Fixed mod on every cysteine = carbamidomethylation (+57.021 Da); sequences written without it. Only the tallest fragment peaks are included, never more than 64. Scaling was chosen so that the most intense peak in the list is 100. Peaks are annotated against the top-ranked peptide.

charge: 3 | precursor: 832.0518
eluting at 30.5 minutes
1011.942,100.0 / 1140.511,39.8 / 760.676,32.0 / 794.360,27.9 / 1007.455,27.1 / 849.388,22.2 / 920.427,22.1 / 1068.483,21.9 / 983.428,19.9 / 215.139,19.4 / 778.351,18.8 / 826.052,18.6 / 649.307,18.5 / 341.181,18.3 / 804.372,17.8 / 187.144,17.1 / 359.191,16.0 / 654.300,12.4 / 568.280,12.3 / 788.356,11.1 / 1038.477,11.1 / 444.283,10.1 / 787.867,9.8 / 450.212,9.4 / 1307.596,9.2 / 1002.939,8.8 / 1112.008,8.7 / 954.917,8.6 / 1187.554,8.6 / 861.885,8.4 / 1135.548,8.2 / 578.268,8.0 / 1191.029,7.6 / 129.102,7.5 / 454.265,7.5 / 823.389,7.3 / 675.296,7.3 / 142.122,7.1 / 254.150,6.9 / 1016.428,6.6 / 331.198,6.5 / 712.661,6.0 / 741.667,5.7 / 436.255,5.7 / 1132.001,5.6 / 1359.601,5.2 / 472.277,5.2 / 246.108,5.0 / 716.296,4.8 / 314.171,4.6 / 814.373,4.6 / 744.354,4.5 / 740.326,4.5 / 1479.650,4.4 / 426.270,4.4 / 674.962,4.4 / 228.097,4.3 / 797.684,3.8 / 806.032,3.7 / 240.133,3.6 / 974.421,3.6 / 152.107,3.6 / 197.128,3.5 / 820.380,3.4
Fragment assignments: y4 at 450.212, y5 at 578.268, y6 at 649.307, y7 at 778.351, y8 at 849.388, y9 at 920.427, y10 at 1007.455, y11 at 1135.548, y11^2 at 568.280, y13 at 1307.596, y13^2 at 654.300, y15 at 1479.650, y15^2 at 740.326, y16^2 at 804.372, y17^2 at 861.885, y19^2 at 954.917, y20^2 at 983.428, y21^2 at 1011.942, y22^2 at 1068.483, y23^2 at 1112.008, y23^3 at 741.667, y24^2 at 1140.511, y24^3 at 760.676, y25^2 at 1191.029, y25^3 at 794.360, b2 at 215.139, b4 at 359.191, b5 at 472.277, b13 at 1187.554, b15 at 1359.601, b16^2 at 744.354, b17^2 at 787.867, b18^2 at 823.389, y20-H2O^2 at 974.421, y21-H2O^2 at 1002.939, y24-NH3^2 at 1132.001, b2-H2O at 197.128, b3-H2O at 254.150, b4-H2O at 341.181, b5-H2O at 454.265, b18-H2O^2 at 814.373, a2 at 187.144, a4 at 331.198, a5 at 444.283, prec-H2O^3 at 826.052, int TGS-H2O at 228.097, int TGS at 246.108
Interpretation: LTGSLGGGEDKGDGDKSAAEAQGMSR
Probability: 99%
Runners-up: none in contention
Mass error: -2.6 ppm | Explained intensity: 87% | Bond coverage: 19 of 25 | Organism: Homo sapiens | Observed mass: 2493.134 Da | Order taken from the database: G8-E9, G12-D13, G14-D15, G23-R26

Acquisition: Source organism: Homo sapiens. Fragmentation | HCD.